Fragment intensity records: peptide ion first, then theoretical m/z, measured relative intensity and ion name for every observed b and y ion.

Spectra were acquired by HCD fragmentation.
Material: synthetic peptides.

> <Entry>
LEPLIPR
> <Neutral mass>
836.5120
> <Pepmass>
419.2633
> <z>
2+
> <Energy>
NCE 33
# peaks
(724.435) 2 (y6)
(595.393) 100 (y5)
(498.340) 46 (y4)
(385.256) 38 (y3)
(298.200) 45 (y5 2+)
(272.172) 29 (y2)
(243.134) 13 (b2)
(175.119) 10 (y1)
END

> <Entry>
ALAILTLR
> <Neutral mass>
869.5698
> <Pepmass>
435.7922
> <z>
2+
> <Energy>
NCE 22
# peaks
(799.540) 1 (y7)
(686.456) 100 (y6)
(615.419) 35 (y5)
(502.335) 59 (y4)
(482.334) 2 (b5)
(400.274) 4 (y7 2+)
(389.251) 20 (y3)
(369.250) 12 (b4)
(343.732) 5 (y6 2+)
(308.213) 3 (y5 2+)
(288.203) 3 (y2)
(256.166) 37 (b3)
(185.128) 67 (b2)
(175.119) 2 (y1)
END

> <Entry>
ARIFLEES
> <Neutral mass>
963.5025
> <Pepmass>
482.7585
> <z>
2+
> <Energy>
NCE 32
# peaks
(859.467) 31 (b7)
(730.425) 100 (b6)
(601.382) 63 (b5)
(488.298) 35 (b4)
(341.230) 5 (b3)
(235.092) 5 (y2)
(228.146) 6 (b2)
(106.050) 44 (y1)
END

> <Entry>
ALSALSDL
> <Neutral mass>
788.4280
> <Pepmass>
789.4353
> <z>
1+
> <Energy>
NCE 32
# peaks
(658.341) 7 (b7)
(605.314) 3 (y6)
(543.314) 7 (b6)
(518.282) 3 (y5)
(456.282) 22 (b5)
(447.245) 12 (y4)
(343.198) 100 (b4)
(334.161) 19 (y3)
(272.160) 95 (b3)
(247.129) 16 (y2)
(185.128) 46 (b2)
(132.102) 5 (y1)
END

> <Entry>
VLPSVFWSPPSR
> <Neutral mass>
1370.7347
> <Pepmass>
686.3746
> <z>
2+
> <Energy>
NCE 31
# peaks
(1159.589) 70 (y10)
(1062.537) 30 (y9)
(975.505) 27 (y8)
(876.436) 99 (y7)
(729.368) 75 (y6)
(636.840) 6 (y11 2+)
(580.298) 100 (y10 2+)
(543.289) 61 (y5)
(488.256) 1 (y8 2+)
(456.257) 54 (y4)
(438.722) 1 (y7 2+)
(397.245) 1 (b4)
(359.204) 3 (y3)
(213.160) 16 (b2)
(175.119) 3 (y1)
END

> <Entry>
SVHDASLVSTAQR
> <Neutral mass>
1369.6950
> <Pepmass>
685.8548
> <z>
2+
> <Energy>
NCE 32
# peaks
(1184.602) 12 (y11)
(1047.543) 95 (y10)
(932.516) 64 (y9)
(861.479) 47 (y8)
(809.415) 3 (b8)
(774.447) 20 (y7)
(710.347) 3 (b7)
(661.363) 28 (y6)
(597.263) 8 (b6)
(592.805) 100 (y11 2+)
(562.294) 22 (y5)
(510.231) 13 (b5)
(475.262) 4 (y4)
(439.194) 21 (b4)
(374.215) 2 (y3)
(324.167) 25 (b3)
(175.119) 8 (y1)
END

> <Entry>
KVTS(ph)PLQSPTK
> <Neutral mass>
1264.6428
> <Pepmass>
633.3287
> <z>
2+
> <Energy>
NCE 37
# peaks
(1137.555) 4 (y10)
(1038.487) 9 (y9)
(937.439) 4 (y8)
(921.444) 7 (b8)
(834.412) 4 (b7)
(770.441) 100 (y7)
(706.354) 7 (b6)
(673.388) 20 (y6)
(560.304) 33 (y5)
(432.245) 85 (y4)
(385.724) 4 (y7 2+)
(345.213) 85 (y3)
(329.218) 7 (b3)
(248.160) 24 (y2)
(228.171) 26 (b2)
(147.113) 39 (y1)
END

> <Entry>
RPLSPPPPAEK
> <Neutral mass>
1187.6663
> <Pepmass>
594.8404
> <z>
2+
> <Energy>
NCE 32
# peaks
(1042.568) 56 (b10)
(1032.572) 11 (y10)
(913.525) 55 (b9)
(822.436) 5 (y8)
(745.436) 12 (b7)
(735.404) 26 (y7)
(648.383) 28 (b6)
(638.351) 16 (y6)
(551.330) 12 (b5)
(541.298) 39 (y5)
(521.788) 5 (b10 2+)
(516.790) 2 (y10 2+)
(457.266) 20 (b9 2+)
(454.277) 55 (b4)
(444.245) 21 (y4)
(421.748) 43 (b8 2+)
(373.221) 56 (b7 2+)
(367.245) 9 (b3)
(347.193) 2 (y3)
(324.695) 100 (b6 2+)
(276.169) 68 (b5 2+)
(254.161) 7 (b2)
(147.113) 57 (y1)
END

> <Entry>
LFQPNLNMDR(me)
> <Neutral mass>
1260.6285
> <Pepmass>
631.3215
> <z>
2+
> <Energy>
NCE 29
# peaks
(1001.483) 10 (y8)
(873.425) 100 (y7)
(776.372) 4 (y6)
(662.329) 3 (y5)
(549.245) 10 (y4)
(501.245) 2 (y8 2+)
(437.216) 12 (y7 2+)
(435.202) 3 (y3)
(389.218) 10 (b3)
(304.162) 2 (y2)
(261.160) 15 (b2)
(189.135) 11 (y1)
END

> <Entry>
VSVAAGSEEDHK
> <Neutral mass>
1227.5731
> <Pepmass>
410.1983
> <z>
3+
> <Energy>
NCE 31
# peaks
(943.412) 70 (y9)
(872.374) 68 (y8)
(801.337) 89 (y7)
(744.316) 24 (y6)
(657.284) 18 (y5)
(528.241) 17 (y4)
(472.209) 20 (y9 2+)
(436.691) 31 (y8 2+)
(401.172) 27 (y7 2+)
(399.199) 16 (y3)
(372.662) 11 (y6 2+)
(284.172) 60 (y2)
(200.103) 4 (y3 2+)
(187.108) 100 (b2)
(147.113) 11 (y1)
END

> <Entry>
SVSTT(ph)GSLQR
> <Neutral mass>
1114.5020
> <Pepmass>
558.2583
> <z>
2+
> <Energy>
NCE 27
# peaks
(929.409) 100 (y8)
(842.377) 12 (y7)
(741.329) 15 (y6)
(560.315) 35 (y5)
(514.742) 4 (y9 2+)
(503.294) 10 (y4)
(465.208) 63 (y8 2+)
(421.692) 7 (y7 2+)
(416.262) 8 (y3)
(303.178) 7 (y2)
(274.140) 12 (b3)
(187.108) 50 (b2)
(175.119) 8 (y1)
END

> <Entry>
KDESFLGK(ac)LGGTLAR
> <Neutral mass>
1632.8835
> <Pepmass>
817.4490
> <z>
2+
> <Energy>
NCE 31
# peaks
(1505.796) 30 (y14)
(1459.779) 1 (b14)
(1390.769) 19 (y13)
(1261.726) 24 (y12)
(1174.694) 23 (y11)
(1060.567) 10 (b9)
(1027.626) 53 (y10)
(947.483) 11 (b8)
(914.542) 100 (y9)
(857.520) 19 (y8)
(777.378) 4 (b7)
(720.356) 19 (b6)
(687.415) 37 (y7)
(607.272) 11 (b5)
(574.331) 40 (y6)
(517.309) 7 (y5)
(460.288) 1 (y4)
(460.204) 5 (b4)
(373.172) 9 (b3)
(359.240) 3 (y3)
(246.156) 4 (y2)
(244.129) 13 (b2)
(175.119) 9 (y1)
END

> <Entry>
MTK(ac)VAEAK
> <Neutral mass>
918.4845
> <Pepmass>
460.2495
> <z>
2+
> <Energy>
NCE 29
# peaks
(788.451) 100 (y7)
(687.404) 100 (y6)
(573.307) 3 (b5)
(517.298) 95 (y5)
(502.269) 3 (b4)
(418.230) 68 (y4)
(403.201) 23 (b3)
(394.729) 42 (y7 2+)
(347.193) 19 (y3)
(344.205) 28 (y6 2+)
(233.095) 25 (b2)
(218.150) 53 (y2)
(147.113) 73 (y1)
END

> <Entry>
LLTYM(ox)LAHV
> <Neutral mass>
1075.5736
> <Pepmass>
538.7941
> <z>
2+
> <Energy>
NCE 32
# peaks
(963.497) 28 (y8)
(850.413) 100 (y7)
(749.365) 30 (y6)
(586.302) 29 (y5)
(482.252) 4 (y8 2+)
(439.266) 19 (y4)
(425.710) 4 (y7 2+)
(375.186) 10 (y6 2+)
(328.223) 7 (b3)
(326.182) 22 (y3)
(255.145) 62 (y2)
(227.175) 47 (b2)
(118.086) 6 (y1)
END